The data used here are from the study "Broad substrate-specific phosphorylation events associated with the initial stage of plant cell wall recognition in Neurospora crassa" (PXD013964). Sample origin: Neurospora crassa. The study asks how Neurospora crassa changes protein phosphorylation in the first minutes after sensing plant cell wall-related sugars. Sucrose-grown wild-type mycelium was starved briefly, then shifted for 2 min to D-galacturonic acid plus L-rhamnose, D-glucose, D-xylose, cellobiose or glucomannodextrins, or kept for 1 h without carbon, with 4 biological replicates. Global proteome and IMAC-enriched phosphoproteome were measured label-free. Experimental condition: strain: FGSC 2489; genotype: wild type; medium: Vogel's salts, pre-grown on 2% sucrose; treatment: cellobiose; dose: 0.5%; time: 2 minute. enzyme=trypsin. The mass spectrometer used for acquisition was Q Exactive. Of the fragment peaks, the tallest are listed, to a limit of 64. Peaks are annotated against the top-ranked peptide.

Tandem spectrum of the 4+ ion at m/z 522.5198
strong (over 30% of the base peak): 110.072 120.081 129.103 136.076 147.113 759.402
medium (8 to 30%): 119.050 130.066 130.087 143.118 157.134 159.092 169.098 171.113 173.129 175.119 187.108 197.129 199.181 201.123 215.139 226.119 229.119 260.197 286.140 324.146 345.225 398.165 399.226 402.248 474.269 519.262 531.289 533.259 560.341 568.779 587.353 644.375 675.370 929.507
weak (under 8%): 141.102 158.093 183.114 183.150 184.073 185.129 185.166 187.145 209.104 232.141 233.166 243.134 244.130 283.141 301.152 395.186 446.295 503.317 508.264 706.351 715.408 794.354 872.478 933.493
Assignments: [(147.113, "y1"), (260.197, "y2"), (446.295, "y4"), (503.317, "y5"), (560.341, "y6"), (675.370, "y7"), (533.259, "b9^2+"), (568.779, "b10^2+"), (129.103, "y1-H2O"), (130.087, "y1-NH3"), (215.139, "y4-NH3^2+"), (187.108, "a2"), (226.119, "int. GSV-H2O"), (244.130, "int. GSV"), (301.152, "int. KDG"), (395.186, "int. WHA"), (508.264, "int. IWHA"), (110.072, "immonium H"), (136.076, "immonium Y"), (159.092, "immonium W")]
Possible peptides:
1. VDKDGNIWHALYDGGSVIK (probable, 90%)
PTMs: none
Formula: C94H143N25O29
Precursor error: +0.8 ppm
Explained intensity: 45%
Cleavages seen: 8 of 18
From protein: Calcium homeostasis protein Regucalcin (NCU00326, U9WGW9)
Measured neutral mass: 2086.050 Da
Order not fixed by the main ion series: V1-H9, L11-Y12, S16-V17